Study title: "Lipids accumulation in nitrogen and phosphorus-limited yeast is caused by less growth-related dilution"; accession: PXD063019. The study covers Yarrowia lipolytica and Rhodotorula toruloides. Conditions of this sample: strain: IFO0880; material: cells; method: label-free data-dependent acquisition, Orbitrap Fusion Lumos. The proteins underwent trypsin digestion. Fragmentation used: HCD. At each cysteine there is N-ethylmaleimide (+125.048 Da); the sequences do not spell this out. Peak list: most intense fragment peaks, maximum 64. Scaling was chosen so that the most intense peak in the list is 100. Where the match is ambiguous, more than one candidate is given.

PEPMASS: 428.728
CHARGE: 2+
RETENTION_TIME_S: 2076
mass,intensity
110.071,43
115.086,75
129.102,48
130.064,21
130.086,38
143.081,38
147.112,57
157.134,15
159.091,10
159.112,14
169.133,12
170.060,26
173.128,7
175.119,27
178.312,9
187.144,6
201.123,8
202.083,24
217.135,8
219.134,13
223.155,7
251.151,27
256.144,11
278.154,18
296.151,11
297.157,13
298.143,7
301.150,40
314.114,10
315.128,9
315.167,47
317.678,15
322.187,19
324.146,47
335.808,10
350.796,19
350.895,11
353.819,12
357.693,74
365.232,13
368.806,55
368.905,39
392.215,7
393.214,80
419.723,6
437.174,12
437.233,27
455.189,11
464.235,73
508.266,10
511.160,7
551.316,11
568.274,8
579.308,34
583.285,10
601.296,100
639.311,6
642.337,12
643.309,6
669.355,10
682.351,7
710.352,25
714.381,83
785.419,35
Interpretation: AALHWMK (prob. 0.99)
Modifications: none
Calculated mass: 855.4425 Da
Explained intensity: 67%
Bonds covered: 6 of 6
Specificity: one end was not made by the enzyme
Residues the ladder does not order: none
Assignments: 110.07 = immonium H, 115.09 = a2, 129.10 = y1-H2O, 130.09 = y1-NH3, 143.08 = b2, 147.11 = y1, 159.09 = immonium W, 223.16 = internal-LH-CO, 251.15 = internal-LH, 278.15 = y2, 296.15 = internal-HW-CO, 301.15 = y4^2+, 322.19 = internal-ALH, 324.15 = internal-HW, 357.69 = y5^2+, 393.21 = y6^2+, 419.72 = p-H2O^2+, 437.23 = internal-LHW, 455.19 = internal-HWM, 464.24 = y3, 508.27 = internal-ALHW, 551.32 = a5, 568.27 = internal-LHWM, 579.31 = b5, 583.29 = y4-H2O, 601.30 = y4, 682.35 = a6, 710.35 = b6, 714.38 = y5, 785.42 = y6